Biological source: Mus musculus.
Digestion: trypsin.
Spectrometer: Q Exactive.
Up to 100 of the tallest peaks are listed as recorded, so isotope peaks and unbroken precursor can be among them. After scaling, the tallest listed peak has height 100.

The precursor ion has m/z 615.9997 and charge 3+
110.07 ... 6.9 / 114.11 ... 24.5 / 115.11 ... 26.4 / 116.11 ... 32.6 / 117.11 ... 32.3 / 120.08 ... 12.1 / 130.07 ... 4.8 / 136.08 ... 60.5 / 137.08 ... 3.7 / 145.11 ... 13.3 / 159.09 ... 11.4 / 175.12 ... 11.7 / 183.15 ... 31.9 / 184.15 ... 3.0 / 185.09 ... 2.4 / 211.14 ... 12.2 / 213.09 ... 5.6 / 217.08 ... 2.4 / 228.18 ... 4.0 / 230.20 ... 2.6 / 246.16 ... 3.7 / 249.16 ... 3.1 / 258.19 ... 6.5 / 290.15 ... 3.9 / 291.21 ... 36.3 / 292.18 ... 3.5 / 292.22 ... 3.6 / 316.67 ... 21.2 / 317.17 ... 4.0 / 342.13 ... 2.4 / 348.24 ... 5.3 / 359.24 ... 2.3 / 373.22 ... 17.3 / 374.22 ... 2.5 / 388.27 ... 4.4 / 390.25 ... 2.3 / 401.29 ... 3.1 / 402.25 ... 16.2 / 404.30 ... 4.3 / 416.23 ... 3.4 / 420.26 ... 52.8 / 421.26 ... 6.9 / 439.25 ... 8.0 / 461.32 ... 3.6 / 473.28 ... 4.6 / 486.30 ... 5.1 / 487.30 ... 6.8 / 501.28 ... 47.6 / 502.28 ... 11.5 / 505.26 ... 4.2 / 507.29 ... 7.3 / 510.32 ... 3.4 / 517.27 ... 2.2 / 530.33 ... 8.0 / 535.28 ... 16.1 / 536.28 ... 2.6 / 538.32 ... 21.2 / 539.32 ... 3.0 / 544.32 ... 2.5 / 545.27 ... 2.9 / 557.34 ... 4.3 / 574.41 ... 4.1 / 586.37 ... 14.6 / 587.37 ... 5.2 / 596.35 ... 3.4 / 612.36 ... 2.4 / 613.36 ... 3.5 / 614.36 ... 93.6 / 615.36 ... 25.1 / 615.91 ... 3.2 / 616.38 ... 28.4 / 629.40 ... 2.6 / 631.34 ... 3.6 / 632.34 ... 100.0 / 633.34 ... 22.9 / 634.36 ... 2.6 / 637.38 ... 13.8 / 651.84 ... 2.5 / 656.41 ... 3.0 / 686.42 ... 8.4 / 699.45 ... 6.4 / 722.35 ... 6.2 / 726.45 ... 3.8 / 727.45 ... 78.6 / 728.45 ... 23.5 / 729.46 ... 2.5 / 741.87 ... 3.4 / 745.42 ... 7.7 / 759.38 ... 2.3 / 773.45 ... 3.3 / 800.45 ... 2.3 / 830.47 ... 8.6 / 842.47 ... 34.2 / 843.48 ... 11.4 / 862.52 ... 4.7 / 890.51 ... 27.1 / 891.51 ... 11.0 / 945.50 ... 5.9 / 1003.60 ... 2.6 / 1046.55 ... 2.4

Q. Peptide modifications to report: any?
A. Yes, as follows: an iTRAQ 4-plex tag on the N-terminus.

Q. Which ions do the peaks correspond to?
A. 175.12 (y1), 401.29 (y3), 530.33 (y4), 629.40 (y5), 686.42 (y6), 773.45 (y7), 830.47 (y8), 945.50 (y9), 1046.55 (y10), 292.18 (b1), 439.25 (b2), 538.32 (b3), 637.38 (b4), 800.45 (b5), 510.32 (a3), 120.08 (imm. F), 136.08 (imm. Y), 145.11 (whole tag), 114.11 (tag reporter), 115.11 (tag reporter), 116.11 (tag reporter), 117.11 (tag reporter), 137.08 (imm. Y iso1), 539.32 (b3 iso1)

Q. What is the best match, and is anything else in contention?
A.
1. (+144.10)-FFVVYTDGSGVELLR (prob. 99%)

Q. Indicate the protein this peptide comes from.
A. Sperm-associated antigen 17 (Spag17, Q5S003), residues 1660 to 1674.

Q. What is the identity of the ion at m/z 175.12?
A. Ion: y1. m/z: 175.12. Corresponds to the last residue (R), charge 1+.

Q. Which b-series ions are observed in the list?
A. b1, b2, b3, b4 and b5.

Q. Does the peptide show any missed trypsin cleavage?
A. No missed cleavages.